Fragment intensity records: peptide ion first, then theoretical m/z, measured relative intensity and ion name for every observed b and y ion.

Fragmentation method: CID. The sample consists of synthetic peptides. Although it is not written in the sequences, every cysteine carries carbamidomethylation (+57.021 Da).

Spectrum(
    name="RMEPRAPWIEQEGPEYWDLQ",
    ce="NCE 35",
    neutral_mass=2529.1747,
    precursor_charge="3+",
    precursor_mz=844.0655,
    peak_list=[(260.160,200,"y2"),(371.195,200,"b6^2+"),(375.187,200,"y3"),(417.191,200,"b3"),(512.761,700,"b8^2+"),(561.267,600,"y4"),(569.303,1700,"b9^2+"),(633.824,1400,"b10^2+"),(697.854,1400,"b11^2+"),(724.330,500,"y5"),(762.375,3201,"b12^2+"),(790.886,1400,"b13^2+"),(903.933,2900,"b15^2+"),(950.425,300,"y7"),(985.465,5498,"b16^2+"),(1007.447,900,"y8"),(1008.976,200,"y16^2+"),(1057.503,200,"y17^2+"),(1078.505,4800,"b17^2+"),(1136.490,7002,"y9"),(1137.599,2900,"b9"),(1192.560,10000,"b19^2+"),(1264.548,300,"y10"),(1393.591,300,"y11"),(1394.700,200,"b11")]
)

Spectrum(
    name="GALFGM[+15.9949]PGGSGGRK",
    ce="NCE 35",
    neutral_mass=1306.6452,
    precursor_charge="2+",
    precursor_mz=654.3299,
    peak_list=[(242.150,500,"b3"),(303.214,100,"y2"),(358.196,500,"y8^2+"),(360.235,100,"y3"),(389.218,400,"b4"),(417.257,500,"y4"),(431.714,200,"y9^2+"),(446.240,500,"b5"),(460.224,600,"y10^2+"),(504.289,400,"y5"),(533.759,3101,"y11^2+"),(561.310,900,"y6"),(581.277,500,"b13^2+"),(590.301,2800,"y12^2+"),(593.275,1600,"b6"),(618.332,1300,"y7"),(625.819,1000,"y13^2+"),(715.385,10000,"y8"),(747.349,100,"b8"),(804.371,200,"b9"),(862.420,700,"y9"),(891.403,100,"b10"),(919.441,3000,"y10"),(1066.510,1000,"y11"),(1161.547,300,"b13"),(1179.594,500,"y12")]
)

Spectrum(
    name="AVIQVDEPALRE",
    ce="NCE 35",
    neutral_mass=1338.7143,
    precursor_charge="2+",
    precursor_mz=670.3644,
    peak_list=[(284.197,700,"b3"),(304.162,1600,"y2"),(412.255,900,"b4"),(417.246,1100,"y3"),(464.740,500,"y8^2+"),(488.283,200,"y4"),(511.324,2500,"b5"),(528.770,1100,"y9^2+"),(585.336,10000,"y5"),(596.838,5498,"b11^2+"),(626.351,1100,"b6"),(634.846,600,"y11^2+"),(714.378,1801,"y6"),(755.393,2400,"b7"),(829.405,6899,"y7"),(852.446,100,"b8"),(923.483,400,"b9"),(928.473,3799,"y8"),(1036.567,1600,"b10"),(1056.532,1700,"y9"),(1169.616,400,"y10")]
)

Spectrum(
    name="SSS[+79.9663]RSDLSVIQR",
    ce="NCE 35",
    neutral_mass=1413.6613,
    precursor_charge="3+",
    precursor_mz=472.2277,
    peak_list=[(175.071,800,"b2"),(208.634,600,"y3^2+"),(249.589,100,"b4^2+"),(258.169,1000,"y4^2+"),(293.105,200,"b5^2+"),(301.685,800,"y5^2+"),(303.178,2100,"y2"),(342.070,400,"b3"),(350.619,700,"b6^2+"),(358.227,1000,"y6^2+"),(407.161,1400,"b7^2+"),(415.740,600,"y7^2+"),(416.262,10000,"y3"),(450.677,2100,"b8^2+"),(459.256,500,"y8^2+"),(498.171,300,"b4"),(500.211,1700,"b9^2+"),(515.330,2900,"y4"),(537.307,100,"y9^2+"),(556.753,700,"b10^2+"),(585.203,400,"b5"),(602.362,3301,"y5"),(620.782,700,"b11^2+"),(664.322,200,"y11^2+"),(700.230,800,"b6"),(715.446,500,"y6"),(813.314,800,"b7"),(900.346,400,"b8"),(999.414,300,"b9")]
)

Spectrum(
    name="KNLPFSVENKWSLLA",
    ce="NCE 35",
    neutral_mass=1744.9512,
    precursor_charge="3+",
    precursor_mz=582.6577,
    peak_list=[(203.139,200,"y2"),(458.250,200,"b8^2+"),(515.272,700,"b9^2+"),(573.811,100,"y10^2+"),(672.359,500,"b11^2+"),(687.382,100,"b6"),(715.875,400,"b12^2+"),(752.414,200,"y13^2+"),(772.417,10000,"b13^2+"),(786.451,200,"b7"),(828.959,2000,"b14^2+"),(831.472,200,"y7"),(960.515,200,"y8")]
)

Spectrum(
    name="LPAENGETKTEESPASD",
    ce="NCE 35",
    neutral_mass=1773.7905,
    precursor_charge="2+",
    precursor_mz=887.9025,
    peak_list=[(292.114,300,"y3"),(389.167,5498,"y4"),(411.224,1000,"b4"),(476.199,2700,"y5"),(525.267,1300,"b5"),(605.241,900,"y6"),(650.307,200,"b12^2+"),(693.823,1000,"b13^2+"),(711.331,1200,"b7"),(734.284,200,"y7"),(742.349,1600,"b14^2+"),(747.316,200,"y14^2+"),(777.868,6499,"b15^2+"),(782.834,200,"y15^2+"),(812.378,7402,"b8"),(821.384,5200,"b16^2+"),(831.360,8901,"y16^2+"),(835.332,2500,"y8"),(940.473,2000,"b9"),(963.427,1700,"y9"),(1041.521,1200,"b10"),(1064.474,3501,"y10"),(1170.564,1600,"b11"),(1193.517,400,"y11"),(1250.538,2600,"y12"),(1299.606,5000,"b12"),(1364.581,1600,"y13"),(1386.638,10000,"b13"),(1564.661,500,"y15")]
)

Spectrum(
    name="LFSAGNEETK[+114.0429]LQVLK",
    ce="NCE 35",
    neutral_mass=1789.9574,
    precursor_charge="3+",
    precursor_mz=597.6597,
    peak_list=[(260.197,200,"y2"),(261.160,900,"b2"),(348.192,100,"b3"),(359.265,200,"y3"),(421.777,100,"y6^2+"),(472.300,200,"y7^2+"),(487.324,200,"y4"),(536.822,100,"y8^2+"),(652.828,100,"b11^2+"),(658.364,100,"y10^2+"),(686.875,700,"y11^2+"),(716.857,200,"b12^2+"),(719.336,100,"b7"),(722.394,600,"y12^2+"),(765.910,10000,"y13^2+"),(822.933,100,"b14^2+"),(839.444,1000,"y14^2+")]
)

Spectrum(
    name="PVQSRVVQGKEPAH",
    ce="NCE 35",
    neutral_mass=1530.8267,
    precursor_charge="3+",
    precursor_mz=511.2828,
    peak_list=[(156.077,1154,"y1"),(197.128,769,"b2"),(284.664,769,"b5^2+"),(324.167,1154,"y3"),(325.187,769,"b3"),(334.198,769,"b6^2+"),(383.696,1154,"y7^2+"),(447.761,769,"b8^2+"),(453.209,769,"y4"),(476.272,385,"b9^2+"),(482.764,769,"y9^2+"),(540.320,769,"b10^2+"),(560.815,769,"y10^2+"),(568.320,385,"b5"),(604.331,5000,"y11^2+"),(638.326,1538,"y6"),(653.367,385,"b12^2+"),(667.389,1538,"b6"),(668.360,10000,"y12^2+"),(688.886,4231,"b13^2+"),(717.894,4231,"y13^2+"),(766.384,1538,"y7"),(894.516,769,"b8")]
)